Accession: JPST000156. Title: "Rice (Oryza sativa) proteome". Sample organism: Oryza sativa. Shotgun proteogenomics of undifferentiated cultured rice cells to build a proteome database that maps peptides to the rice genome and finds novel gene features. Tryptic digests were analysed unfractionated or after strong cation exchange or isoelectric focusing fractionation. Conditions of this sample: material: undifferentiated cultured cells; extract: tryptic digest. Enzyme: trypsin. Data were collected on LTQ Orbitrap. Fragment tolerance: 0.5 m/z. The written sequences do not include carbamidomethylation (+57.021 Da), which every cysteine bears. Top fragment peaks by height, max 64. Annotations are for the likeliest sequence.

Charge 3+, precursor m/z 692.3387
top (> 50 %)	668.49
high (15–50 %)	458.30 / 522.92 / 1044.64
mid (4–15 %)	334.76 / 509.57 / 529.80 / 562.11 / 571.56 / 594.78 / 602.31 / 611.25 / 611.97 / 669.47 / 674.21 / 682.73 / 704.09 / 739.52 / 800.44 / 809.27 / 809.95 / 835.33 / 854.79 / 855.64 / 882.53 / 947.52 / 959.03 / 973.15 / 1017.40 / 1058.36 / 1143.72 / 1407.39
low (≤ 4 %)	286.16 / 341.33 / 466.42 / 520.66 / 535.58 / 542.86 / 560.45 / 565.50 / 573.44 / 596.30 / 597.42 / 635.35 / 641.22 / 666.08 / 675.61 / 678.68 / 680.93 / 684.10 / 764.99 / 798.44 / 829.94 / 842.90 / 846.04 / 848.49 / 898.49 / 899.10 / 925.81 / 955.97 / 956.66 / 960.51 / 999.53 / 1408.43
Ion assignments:
458.30 y4
571.56 y5 +L
668.49 y6 +P
739.52 y7 +A
509.57 y9(2+) +YD
809.27 b14(2+)
669.47 y6 isotope
Interpretation: SECINHAFVYDAPLPVSR (strong)
Modifications: only the fixed ones
Molecular formula: C92H139N25O28S
Theoretical neutral mass: 2073.9942 Da
Explained intensity: 35%
Cleavages seen: 5 of 17
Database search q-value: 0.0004
Source protein: Proteasome subunit alpha type-1 (PAF1, P52428)
Precursor neutral mass: 2073.994 Da
Stretches of unproven order: S1-V9, Y10-D11, P15-R18